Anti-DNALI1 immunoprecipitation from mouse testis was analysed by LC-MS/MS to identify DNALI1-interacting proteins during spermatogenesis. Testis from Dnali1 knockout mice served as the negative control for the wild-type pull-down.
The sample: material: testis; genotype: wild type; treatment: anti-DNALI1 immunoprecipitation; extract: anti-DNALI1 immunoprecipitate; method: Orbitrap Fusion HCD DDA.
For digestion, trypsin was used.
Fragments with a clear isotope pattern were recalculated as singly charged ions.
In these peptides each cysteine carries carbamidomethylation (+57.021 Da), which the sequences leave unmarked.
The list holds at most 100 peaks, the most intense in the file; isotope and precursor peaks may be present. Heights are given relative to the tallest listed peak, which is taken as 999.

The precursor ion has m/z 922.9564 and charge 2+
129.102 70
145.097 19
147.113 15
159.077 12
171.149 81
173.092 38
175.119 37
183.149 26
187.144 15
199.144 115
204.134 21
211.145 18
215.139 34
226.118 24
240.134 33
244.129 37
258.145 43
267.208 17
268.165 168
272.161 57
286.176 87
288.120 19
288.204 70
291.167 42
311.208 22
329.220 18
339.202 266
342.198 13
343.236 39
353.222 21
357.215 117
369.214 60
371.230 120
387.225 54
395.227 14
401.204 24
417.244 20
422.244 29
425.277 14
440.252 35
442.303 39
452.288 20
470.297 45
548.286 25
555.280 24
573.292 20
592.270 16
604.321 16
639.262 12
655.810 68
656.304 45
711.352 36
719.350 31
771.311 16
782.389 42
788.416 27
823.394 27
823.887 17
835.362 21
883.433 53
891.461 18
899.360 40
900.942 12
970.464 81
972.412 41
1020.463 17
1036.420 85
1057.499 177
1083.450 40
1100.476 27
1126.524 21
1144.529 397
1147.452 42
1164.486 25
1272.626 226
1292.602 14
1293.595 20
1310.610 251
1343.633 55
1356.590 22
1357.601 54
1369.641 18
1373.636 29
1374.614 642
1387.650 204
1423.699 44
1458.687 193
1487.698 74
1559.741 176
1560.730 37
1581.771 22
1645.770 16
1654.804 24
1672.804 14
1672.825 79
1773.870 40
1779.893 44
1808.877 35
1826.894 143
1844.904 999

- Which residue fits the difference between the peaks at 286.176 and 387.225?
  The interval measures 101.049 and matches threonine (T), residue mass 101.048.

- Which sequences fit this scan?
  1) ATLTADKSSSTAYMELR: firm

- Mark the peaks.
  y1 at 175.119, y2 at 288.204, y3 at 417.244, y4 at 548.286, y5 at 711.352, y6 at 782.389, y7 at 883.433, y8 at 970.464, y9 at 1057.499, y10 at 1144.529, y11 at 1272.626, y12 at 1387.650, y13 at 1458.687, y14 at 1559.741, y15 at 1672.825, y16 at 1773.870, b2 at 173.092, b3 at 286.176, b4 at 387.225, b6 at 573.292, b8 at 788.416, y10-H2O at 1126.524, y12-H2O at 1369.641, y15-H2O at 1654.804, b3-H2O at 268.165, b4-H2O at 369.214, b5-H2O at 440.252, b6-H2O at 555.280, a2 at 145.097, prec at 1844.904, internal-TAD at 288.120, internal-LTAD at 401.204

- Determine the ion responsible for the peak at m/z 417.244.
  The m/z 417.244 peak is y3, meaning the last 3 residues (ELR), charge 1+.

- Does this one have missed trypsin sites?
  Number missed: 1, directly after K7.

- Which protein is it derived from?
  Immunoglobulin heavy variable 1-81 (Ighv1-81, A0A075B5Y4), residues 87 to 103; the same sequence is also encoded elsewhere (other genes: 7).

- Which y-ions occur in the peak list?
  y1, y2, y3, y4, y5, y6, y7, y8, y9, y10, y11, y12, y13, y14, y15 and y16.